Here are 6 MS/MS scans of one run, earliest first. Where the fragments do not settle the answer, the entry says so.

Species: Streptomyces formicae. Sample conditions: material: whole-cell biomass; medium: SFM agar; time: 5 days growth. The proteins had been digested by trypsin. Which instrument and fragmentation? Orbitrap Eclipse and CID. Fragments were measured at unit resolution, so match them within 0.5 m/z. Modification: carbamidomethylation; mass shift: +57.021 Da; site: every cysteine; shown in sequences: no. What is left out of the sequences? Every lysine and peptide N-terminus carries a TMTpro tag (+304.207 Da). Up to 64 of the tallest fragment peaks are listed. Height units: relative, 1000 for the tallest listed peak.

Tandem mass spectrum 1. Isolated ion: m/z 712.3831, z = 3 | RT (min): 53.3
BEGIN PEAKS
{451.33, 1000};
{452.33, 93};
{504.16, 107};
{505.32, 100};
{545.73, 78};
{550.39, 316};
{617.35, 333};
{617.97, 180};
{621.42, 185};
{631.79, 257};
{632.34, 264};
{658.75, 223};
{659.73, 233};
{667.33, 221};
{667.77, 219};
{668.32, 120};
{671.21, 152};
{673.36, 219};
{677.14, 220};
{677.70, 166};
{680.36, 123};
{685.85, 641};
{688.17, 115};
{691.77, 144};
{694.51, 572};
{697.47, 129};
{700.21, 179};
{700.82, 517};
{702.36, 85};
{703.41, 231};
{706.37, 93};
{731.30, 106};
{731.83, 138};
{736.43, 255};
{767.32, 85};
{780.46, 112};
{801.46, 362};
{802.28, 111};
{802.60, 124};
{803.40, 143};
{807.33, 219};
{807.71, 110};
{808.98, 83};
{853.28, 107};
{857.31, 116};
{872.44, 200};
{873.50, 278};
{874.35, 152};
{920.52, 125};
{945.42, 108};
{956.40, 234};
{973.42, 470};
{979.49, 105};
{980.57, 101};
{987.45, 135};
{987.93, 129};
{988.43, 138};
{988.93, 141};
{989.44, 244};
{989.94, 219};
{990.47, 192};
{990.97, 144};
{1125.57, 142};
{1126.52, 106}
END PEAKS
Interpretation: GIAAYSSGNHAQATALAAR with an M+1 precursor, near certain, 99%
Peak labels:
BEGIN PEAKS
{451.33, 1000} = ?;
{452.33, 93} = ?;
{504.16, 107} = ?;
{505.32, 100} = ?;
{545.73, 78} = ?;
{550.39, 316} = ?;
{617.35, 333} = b4;
{617.97, 180} = ?;
{621.42, 185} = ?;
{631.79, 257} = b10 2+;
{632.34, 264} = ?;
{658.75, 223} = ?;
{659.73, 233} = ?;
{667.33, 221} = b11 2+;
{667.77, 219} = ?;
{668.32, 120} = ?;
{671.21, 152} = ?;
{673.36, 219} = y7;
{677.14, 220} = ?;
{677.70, 166} = ?;
{680.36, 123} = ?;
{685.85, 641} = ?;
{688.17, 115} = ?;
{691.77, 144} = ?;
{694.51, 572} = ?;
{697.47, 129} = ?;
{700.21, 179} = ?;
{700.82, 517} = ?;
{702.36, 85} = ?;
{703.41, 231} = ?;
{706.37, 93} = ?;
{731.30, 106} = b12 2+;
{731.83, 138} = ?;
{736.43, 255} = ?;
{767.32, 85} = ?;
{780.46, 112} = b5;
{801.46, 362} = y8;
{802.28, 111} = y8 isotope;
{802.60, 124} = ?;
{803.40, 143} = ?;
{807.33, 219} = ?;
{807.71, 110} = ?;
{808.98, 83} = ?;
{853.28, 107} = ?;
{857.31, 116} = ?;
{872.44, 200} = y9;
{873.50, 278} = ?;
{874.35, 152} = ?;
{920.52, 125} = ?;
{945.42, 108} = ?;
{956.40, 234} = ?;
{973.42, 470} = ?;
{979.49, 105} = ?;
{980.57, 101} = ?;
{987.45, 135} = ?;
{987.93, 129} = ?;
{988.43, 138} = ?;
{988.93, 141} = ?;
{989.44, 244} = ?;
{989.94, 219} = ?;
{990.47, 192} = ?;
{990.97, 144} = ?;
{1125.57, 142} = b9;
{1126.52, 106} = b9 isotope
END PEAKS

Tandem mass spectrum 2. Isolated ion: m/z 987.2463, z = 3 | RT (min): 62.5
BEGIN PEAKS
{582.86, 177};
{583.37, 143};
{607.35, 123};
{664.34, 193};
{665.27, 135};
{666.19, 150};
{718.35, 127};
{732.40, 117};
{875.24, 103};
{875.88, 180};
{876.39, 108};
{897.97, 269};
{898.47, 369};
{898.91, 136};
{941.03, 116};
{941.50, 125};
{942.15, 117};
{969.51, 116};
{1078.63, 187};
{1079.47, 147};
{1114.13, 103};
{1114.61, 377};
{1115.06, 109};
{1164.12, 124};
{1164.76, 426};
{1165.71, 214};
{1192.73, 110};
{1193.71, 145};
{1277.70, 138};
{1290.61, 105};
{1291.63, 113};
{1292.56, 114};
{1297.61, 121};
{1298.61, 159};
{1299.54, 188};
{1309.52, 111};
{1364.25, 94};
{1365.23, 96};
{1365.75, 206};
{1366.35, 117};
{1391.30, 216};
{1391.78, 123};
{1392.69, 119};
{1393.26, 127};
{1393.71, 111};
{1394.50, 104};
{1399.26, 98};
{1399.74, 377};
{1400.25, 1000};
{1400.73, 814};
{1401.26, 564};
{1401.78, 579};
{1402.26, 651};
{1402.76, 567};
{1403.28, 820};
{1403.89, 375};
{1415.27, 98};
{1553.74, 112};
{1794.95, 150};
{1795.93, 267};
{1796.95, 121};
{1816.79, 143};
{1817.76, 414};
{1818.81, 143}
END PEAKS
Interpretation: TNLVKPGLTYANPASTDRK with an M+1 precursor, very likely, 85%
Peak labels:
BEGIN PEAKS
{582.86, 177} = b5 2+;
{583.37, 143} = ?;
{607.35, 123} = y2;
{664.34, 193} = ?;
{665.27, 135} = ?;
{666.19, 150} = ?;
{718.35, 127} = ?;
{732.40, 117} = b4;
{875.24, 103} = b11-H2O 2+;
{875.88, 180} = ?;
{876.39, 108} = ?;
{897.97, 269} = ?;
{898.47, 369} = y14 2+;
{898.91, 136} = ?;
{941.03, 116} = ?;
{941.50, 125} = b12 2+;
{942.15, 117} = ?;
{969.51, 116} = ?;
{1078.63, 187} = y7;
{1079.47, 147} = y7 isotope;
{1114.13, 103} = ?;
{1114.61, 377} = y15 2+;
{1115.06, 109} = ?;
{1164.12, 124} = y16 2+;
{1164.76, 426} = b5;
{1165.71, 214} = b5 isotope;
{1192.73, 110} = y8;
{1193.71, 145} = ?;
{1277.70, 138} = y18 2+;
{1290.61, 105} = ?;
{1291.63, 113} = ?;
{1292.56, 114} = ?;
{1297.61, 121} = ?;
{1298.61, 159} = ?;
{1299.54, 188} = ?;
{1309.52, 111} = ?;
{1364.25, 94} = ?;
{1365.23, 96} = ?;
{1365.75, 206} = ?;
{1366.35, 117} = ?;
{1391.30, 216} = ?;
{1391.78, 123} = ?;
{1392.69, 119} = ?;
{1393.26, 127} = ?;
{1393.71, 111} = ?;
{1394.50, 104} = ?;
{1399.26, 98} = ?;
{1399.74, 377} = ?;
{1400.25, 1000} = ?;
{1400.73, 814} = ?;
{1401.26, 564} = ?;
{1401.78, 579} = ?;
{1402.26, 651} = ?;
{1402.76, 567} = ?;
{1403.28, 820} = ?;
{1403.89, 375} = ?;
{1415.27, 98} = ?;
{1553.74, 112} = ?;
{1794.95, 150} = y14;
{1795.93, 267} = ?;
{1796.95, 121} = ?;
{1816.79, 143} = ?;
{1817.76, 414} = ?;
{1818.81, 143} = ?
END PEAKS

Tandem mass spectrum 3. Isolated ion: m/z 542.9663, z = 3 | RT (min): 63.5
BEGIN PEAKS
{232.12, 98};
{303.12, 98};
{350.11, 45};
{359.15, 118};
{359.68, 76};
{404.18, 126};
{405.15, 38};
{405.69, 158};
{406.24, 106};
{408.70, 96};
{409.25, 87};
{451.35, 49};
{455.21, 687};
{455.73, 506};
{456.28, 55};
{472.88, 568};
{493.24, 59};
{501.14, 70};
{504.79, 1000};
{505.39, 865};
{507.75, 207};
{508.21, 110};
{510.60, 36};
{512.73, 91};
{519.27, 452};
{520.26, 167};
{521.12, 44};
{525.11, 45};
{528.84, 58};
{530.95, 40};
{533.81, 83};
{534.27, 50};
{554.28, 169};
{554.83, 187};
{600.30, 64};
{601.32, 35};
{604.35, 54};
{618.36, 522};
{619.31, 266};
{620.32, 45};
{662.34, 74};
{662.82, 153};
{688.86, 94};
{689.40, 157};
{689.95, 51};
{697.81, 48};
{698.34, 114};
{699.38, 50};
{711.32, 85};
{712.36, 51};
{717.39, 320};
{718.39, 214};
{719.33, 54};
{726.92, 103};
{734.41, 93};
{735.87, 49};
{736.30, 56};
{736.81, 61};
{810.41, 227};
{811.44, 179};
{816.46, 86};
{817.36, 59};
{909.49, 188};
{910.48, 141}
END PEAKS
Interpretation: QYDVVVVDTAGR with an M+1 precursor, near certain, 99%
Peak labels:
BEGIN PEAKS
{232.12, 98} = y2;
{303.12, 98} = y3;
{350.11, 45} = ?;
{359.15, 118} = y7 2+;
{359.68, 76} = ?;
{404.18, 126} = y4;
{405.15, 38} = y4 isotope;
{405.69, 158} = ?;
{406.24, 106} = ?;
{408.70, 96} = y8 2+;
{409.25, 87} = ?;
{451.35, 49} = ?;
{455.21, 687} = b5 2+;
{455.73, 506} = ?;
{456.28, 55} = ?;
{472.88, 568} = ?;
{493.24, 59} = ?;
{501.14, 70} = ?;
{504.79, 1000} = b6 2+;
{505.39, 865} = ?;
{507.75, 207} = ?;
{508.21, 110} = ?;
{510.60, 36} = ?;
{512.73, 91} = ?;
{519.27, 452} = y5;
{520.26, 167} = y5 isotope;
{521.12, 44} = ?;
{525.11, 45} = ?;
{528.84, 58} = ?;
{530.95, 40} = ?;
{533.81, 83} = ?;
{534.27, 50} = ?;
{554.28, 169} = b7 2+;
{554.83, 187} = ?;
{600.30, 64} = y6-H2O;
{601.32, 35} = ?;
{604.35, 54} = ?;
{618.36, 522} = y6;
{619.31, 266} = y6 isotope;
{620.32, 45} = ?;
{662.34, 74} = ?;
{662.82, 153} = b9 2+;
{688.86, 94} = b10-H2O 2+;
{689.40, 157} = ?;
{689.95, 51} = ?;
{697.81, 48} = ?;
{698.34, 114} = b10 2+;
{699.38, 50} = ?;
{711.32, 85} = b3;
{712.36, 51} = b3 isotope;
{717.39, 320} = y7;
{718.39, 214} = ?;
{719.33, 54} = ?;
{726.92, 103} = ?;
{734.41, 93} = ?;
{735.87, 49} = ?;
{736.30, 56} = ?;
{736.81, 61} = ?;
{810.41, 227} = b4;
{811.44, 179} = ?;
{816.46, 86} = y8;
{817.36, 59} = ?;
{909.49, 188} = b5;
{910.48, 141} = b5 isotope
END PEAKS

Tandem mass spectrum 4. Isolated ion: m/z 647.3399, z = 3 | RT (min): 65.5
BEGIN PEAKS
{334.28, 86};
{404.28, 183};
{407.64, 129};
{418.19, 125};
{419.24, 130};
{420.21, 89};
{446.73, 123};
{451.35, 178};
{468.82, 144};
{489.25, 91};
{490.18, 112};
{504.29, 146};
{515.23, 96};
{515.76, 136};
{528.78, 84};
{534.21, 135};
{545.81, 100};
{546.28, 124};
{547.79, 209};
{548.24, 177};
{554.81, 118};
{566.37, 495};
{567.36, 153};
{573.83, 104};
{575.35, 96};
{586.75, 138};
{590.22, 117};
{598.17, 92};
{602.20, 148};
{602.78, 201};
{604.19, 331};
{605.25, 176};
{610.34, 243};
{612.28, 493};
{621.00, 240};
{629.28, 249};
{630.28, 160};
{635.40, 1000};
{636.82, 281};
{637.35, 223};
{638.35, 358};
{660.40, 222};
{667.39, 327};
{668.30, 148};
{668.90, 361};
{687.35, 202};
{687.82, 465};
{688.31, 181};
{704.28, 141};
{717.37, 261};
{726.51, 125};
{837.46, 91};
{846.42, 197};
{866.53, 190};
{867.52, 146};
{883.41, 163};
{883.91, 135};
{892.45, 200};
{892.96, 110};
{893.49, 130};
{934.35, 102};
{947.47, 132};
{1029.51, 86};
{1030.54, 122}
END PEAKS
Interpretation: IGAYQVATEVNGEER, likely, 80%
Peak labels:
BEGIN PEAKS
{334.28, 86} = ?;
{404.28, 183} = ?;
{407.64, 129} = ?;
{418.19, 125} = b1;
{419.24, 130} = ?;
{420.21, 89} = ?;
{446.73, 123} = ?;
{451.35, 178} = ?;
{468.82, 144} = ?;
{489.25, 91} = ?;
{490.18, 112} = y4;
{504.29, 146} = b7 2+;
{515.23, 96} = ?;
{515.76, 136} = ?;
{528.78, 84} = ?;
{534.21, 135} = ?;
{545.81, 100} = ?;
{546.28, 124} = b3;
{547.79, 209} = ?;
{548.24, 177} = ?;
{554.81, 118} = b8 2+;
{566.37, 495} = ?;
{567.36, 153} = ?;
{573.83, 104} = ?;
{575.35, 96} = ?;
{586.75, 138} = ?;
{590.22, 117} = ?;
{598.17, 92} = ?;
{602.20, 148} = ?;
{602.78, 201} = ?;
{604.19, 331} = y5;
{605.25, 176} = y5 isotope;
{610.34, 243} = ?;
{612.28, 493} = ?;
{621.00, 240} = ?;
{629.28, 249} = ?;
{630.28, 160} = ?;
{635.40, 1000} = ?;
{636.82, 281} = ?;
{637.35, 223} = ?;
{638.35, 358} = ?;
{660.40, 222} = ?;
{667.39, 327} = ?;
{668.30, 148} = ?;
{668.90, 361} = b10 2+;
{687.35, 202} = ?;
{687.82, 465} = ?;
{688.31, 181} = ?;
{704.28, 141} = ?;
{717.37, 261} = ?;
{726.51, 125} = ?;
{837.46, 91} = b5;
{846.42, 197} = ?;
{866.53, 190} = ?;
{867.52, 146} = ?;
{883.41, 163} = b14 2+;
{883.91, 135} = ?;
{892.45, 200} = ?;
{892.96, 110} = ?;
{893.49, 130} = ?;
{934.35, 102} = ?;
{947.47, 132} = ?;
{1029.51, 86} = ?;
{1030.54, 122} = ?
END PEAKS

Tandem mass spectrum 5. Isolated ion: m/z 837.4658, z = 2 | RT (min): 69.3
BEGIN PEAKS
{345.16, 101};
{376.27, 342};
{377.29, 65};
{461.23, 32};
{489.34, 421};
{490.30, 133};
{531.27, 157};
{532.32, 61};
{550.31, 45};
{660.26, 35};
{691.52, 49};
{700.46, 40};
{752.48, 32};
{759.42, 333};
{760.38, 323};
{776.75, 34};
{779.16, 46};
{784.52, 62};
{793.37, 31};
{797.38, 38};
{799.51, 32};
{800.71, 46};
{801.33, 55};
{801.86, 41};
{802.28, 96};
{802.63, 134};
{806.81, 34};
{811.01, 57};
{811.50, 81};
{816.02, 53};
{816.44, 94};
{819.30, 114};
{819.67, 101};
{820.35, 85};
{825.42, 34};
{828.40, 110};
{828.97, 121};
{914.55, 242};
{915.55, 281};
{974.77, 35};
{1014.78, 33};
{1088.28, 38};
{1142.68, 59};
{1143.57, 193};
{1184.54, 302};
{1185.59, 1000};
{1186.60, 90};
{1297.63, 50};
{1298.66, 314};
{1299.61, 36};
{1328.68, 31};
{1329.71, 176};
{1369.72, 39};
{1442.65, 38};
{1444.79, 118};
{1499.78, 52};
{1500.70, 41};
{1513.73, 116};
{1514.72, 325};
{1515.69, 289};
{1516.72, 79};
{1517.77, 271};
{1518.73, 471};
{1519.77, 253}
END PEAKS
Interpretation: ALPNVDVEGEGLR with an M+1 precursor, near certain, 98%
Peak labels:
BEGIN PEAKS
{345.16, 101} = y3;
{376.27, 342} = b1;
{377.29, 65} = b1 isotope;
{461.23, 32} = a2;
{489.34, 421} = b2;
{490.30, 133} = b2 isotope;
{531.27, 157} = y5;
{532.32, 61} = y5 isotope;
{550.31, 45} = ?;
{660.26, 35} = y6;
{691.52, 49} = ?;
{700.46, 40} = b4;
{752.48, 32} = ?;
{759.42, 333} = y7;
{760.38, 323} = ?;
{776.75, 34} = ?;
{779.16, 46} = ?;
{784.52, 62} = ?;
{793.37, 31} = ?;
{797.38, 38} = ?;
{799.51, 32} = b5;
{800.71, 46} = ?;
{801.33, 55} = ?;
{801.86, 41} = ?;
{802.28, 96} = ?;
{802.63, 134} = ?;
{806.81, 34} = ?;
{811.01, 57} = ?;
{811.50, 81} = ?;
{816.02, 53} = ?;
{816.44, 94} = ?;
{819.30, 114} = ?;
{819.67, 101} = ?;
{820.35, 85} = ?;
{825.42, 34} = ?;
{828.40, 110} = ?;
{828.97, 121} = ?;
{914.55, 242} = b6;
{915.55, 281} = ?;
{974.77, 35} = ?;
{1014.78, 33} = ?;
{1088.28, 38} = ?;
{1142.68, 59} = b8;
{1143.57, 193} = ?;
{1184.54, 302} = y11;
{1185.59, 1000} = ?;
{1186.60, 90} = ?;
{1297.63, 50} = y12;
{1298.66, 314} = ?;
{1299.61, 36} = ?;
{1328.68, 31} = b10;
{1329.71, 176} = ?;
{1369.72, 39} = ?;
{1442.65, 38} = ?;
{1444.79, 118} = ?;
{1499.78, 52} = ?;
{1500.70, 41} = ?;
{1513.73, 116} = ?;
{1514.72, 325} = ?;
{1515.69, 289} = ?;
{1516.72, 79} = ?;
{1517.77, 271} = ?;
{1518.73, 471} = ?;
{1519.77, 253} = ?
END PEAKS

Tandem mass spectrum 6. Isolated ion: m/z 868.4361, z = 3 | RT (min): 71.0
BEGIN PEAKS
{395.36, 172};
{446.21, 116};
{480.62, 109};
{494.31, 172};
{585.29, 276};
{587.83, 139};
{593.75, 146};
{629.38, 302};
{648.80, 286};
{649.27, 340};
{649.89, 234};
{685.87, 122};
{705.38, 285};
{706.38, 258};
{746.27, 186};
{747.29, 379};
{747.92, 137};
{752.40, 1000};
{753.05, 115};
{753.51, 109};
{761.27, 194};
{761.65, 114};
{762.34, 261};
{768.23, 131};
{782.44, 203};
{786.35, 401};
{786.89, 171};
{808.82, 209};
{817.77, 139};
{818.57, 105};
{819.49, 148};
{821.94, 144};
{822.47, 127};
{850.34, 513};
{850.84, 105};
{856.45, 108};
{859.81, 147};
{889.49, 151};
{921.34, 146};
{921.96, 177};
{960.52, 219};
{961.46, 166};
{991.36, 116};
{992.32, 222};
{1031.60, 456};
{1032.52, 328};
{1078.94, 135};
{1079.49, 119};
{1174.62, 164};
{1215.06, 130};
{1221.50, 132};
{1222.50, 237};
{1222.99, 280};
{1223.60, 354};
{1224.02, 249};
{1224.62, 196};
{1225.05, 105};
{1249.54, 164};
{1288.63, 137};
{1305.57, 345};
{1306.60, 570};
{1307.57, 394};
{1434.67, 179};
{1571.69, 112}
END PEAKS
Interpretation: EAAEIAAAHQ[Deamidated]GGTVDDWESALR with an M+1 precursor, toss-up, 60%; else EAAEIAAAHQGGTVDDWESALR with an M+2 precursor, long shot, 30%
Deamidation and a 13C precursor both add about 1 Da.
Peak labels under the best match:
BEGIN PEAKS
{395.36, 172} = ?;
{446.21, 116} = y4;
{480.62, 109} = ?;
{494.31, 172} = ?;
{585.29, 276} = ?;
{587.83, 139} = ?;
{593.75, 146} = ?;
{629.38, 302} = ?;
{648.80, 286} = ?;
{649.27, 340} = b10 2+;
{649.89, 234} = ?;
{685.87, 122} = ?;
{705.38, 285} = b4;
{706.38, 258} = ?;
{746.27, 186} = ?;
{747.29, 379} = ?;
{747.92, 137} = b13-H2O 2+;
{752.40, 1000} = ?;
{753.05, 115} = ?;
{753.51, 109} = ?;
{761.27, 194} = y6;
{761.65, 114} = ?;
{762.34, 261} = ?;
{768.23, 131} = ?;
{782.44, 203} = ?;
{786.35, 401} = y14 2+;
{786.89, 171} = ?;
{808.82, 209} = ?;
{817.77, 139} = ?;
{818.57, 105} = ?;
{819.49, 148} = ?;
{821.94, 144} = y15 2+;
{822.47, 127} = ?;
{850.34, 513} = ?;
{850.84, 105} = ?;
{856.45, 108} = ?;
{859.81, 147} = ?;
{889.49, 151} = b6;
{921.34, 146} = b16 2+;
{921.96, 177} = ?;
{960.52, 219} = b7;
{961.46, 166} = b7 isotope;
{991.36, 116} = y8;
{992.32, 222} = ?;
{1031.60, 456} = b8;
{1032.52, 328} = b8 isotope;
{1078.94, 135} = b18 2+;
{1079.49, 119} = ?;
{1174.62, 164} = y10-NH3;
{1215.06, 130} = b21 2+;
{1221.50, 132} = ?;
{1222.50, 237} = ?;
{1222.99, 280} = ?;
{1223.60, 354} = ?;
{1224.02, 249} = ?;
{1224.62, 196} = ?;
{1225.05, 105} = ?;
{1249.54, 164} = ?;
{1288.63, 137} = ?;
{1305.57, 345} = y12;
{1306.60, 570} = ?;
{1307.57, 394} = ?;
{1434.67, 179} = y13;
{1571.69, 112} = y14
END PEAKS